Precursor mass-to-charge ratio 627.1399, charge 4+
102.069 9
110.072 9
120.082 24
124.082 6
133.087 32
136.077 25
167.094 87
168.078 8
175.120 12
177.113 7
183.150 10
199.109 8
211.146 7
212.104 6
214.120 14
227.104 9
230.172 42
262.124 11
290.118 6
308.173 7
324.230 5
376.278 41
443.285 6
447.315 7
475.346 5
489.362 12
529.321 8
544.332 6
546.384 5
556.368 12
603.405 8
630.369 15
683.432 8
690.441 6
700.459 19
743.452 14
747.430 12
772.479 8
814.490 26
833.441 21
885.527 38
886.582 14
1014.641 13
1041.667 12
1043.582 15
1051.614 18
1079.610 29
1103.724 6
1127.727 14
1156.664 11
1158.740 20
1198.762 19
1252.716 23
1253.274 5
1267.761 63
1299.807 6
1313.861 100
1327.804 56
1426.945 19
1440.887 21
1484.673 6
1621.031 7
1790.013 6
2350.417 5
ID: [TMT6plex]-LADTIAAH[Carbamidomethyl]LPIK[TMT6plex]LEQK[TMT6plex]
Reliability: probable
Modified residues: a TMT 6/10/11-plex tag on the N-terminus, carbamidomethylation on H8, a TMT 6/10/11-plex tag on K12 and a TMT 6/10/11-plex tag on K16
Formula: C106[13C]12H200N25[15N]3O30
Theoretical neutral mass: 2504.5299 Da
Matched intensity: 35%
Bonds covered: 9 of 15
Taxon: Cupriavidus necator
Order not fixed by the main ion series: L1-D3, P10-I11, K12-Q15
Fragment assignments:
102.069 9 unassigned
110.072 9 imm(H)
120.082 24 unassigned
124.082 6 unassigned
133.087 32 unassigned
136.077 25 unassigned
167.094 87 unassigned
168.078 8 unassigned
175.120 12 unassigned
177.113 7 unassigned
183.150 10 unassigned
199.109 8 unassigned
211.146 7 unassigned
212.104 6 unassigned
214.120 14 unassigned
227.104 9 unassigned
230.172 42 intact tag
262.124 11 unassigned
290.118 6 unassigned
308.173 7 unassigned
324.230 5 internal-LPI
376.278 41 y_1
443.285 6 unassigned
447.315 7 unassigned
475.346 5 unassigned
489.362 12 unassigned
529.321 8 b_3
544.332 6 unassigned
546.384 5 unassigned
556.368 12 unassigned
603.405 8 unassigned
630.369 15 b_4
683.432 8 unassigned
690.441 6 unassigned
700.459 19 unassigned
743.452 14 b_5
747.430 12 unassigned
772.479 8 unassigned
814.490 26 b_6
833.441 21 unassigned
885.527 38 b_7
886.582 14 unassigned
1014.641 13 unassigned
1041.667 12 unassigned
1043.582 15 unassigned
1051.614 18 a_8
1079.610 29 b_8
1103.724 6 y_5
1127.727 14 unassigned
1156.664 11 unassigned
1158.740 20 unassigned
1198.762 19 unassigned
1252.716 23 unassigned
1253.274 5 precursor^2
1267.761 63 unassigned
1299.807 6 unassigned
1313.861 100 y_7
1327.804 56 unassigned
1426.945 19 y_8
1440.887 21 unassigned
1484.673 6 unassigned
1621.031 7 y_9
1790.013 6 unassigned
2350.417 5 unassigned

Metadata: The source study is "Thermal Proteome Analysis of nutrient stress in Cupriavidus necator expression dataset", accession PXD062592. Taxonomy: Cupriavidus necator H16. The sample: strain: H16; material: cells. The protein sample was treated with trypsin for digestion. Spectra were acquired on Q Exactive. Charge deconvolution was applied to those fragments whose charge was readable.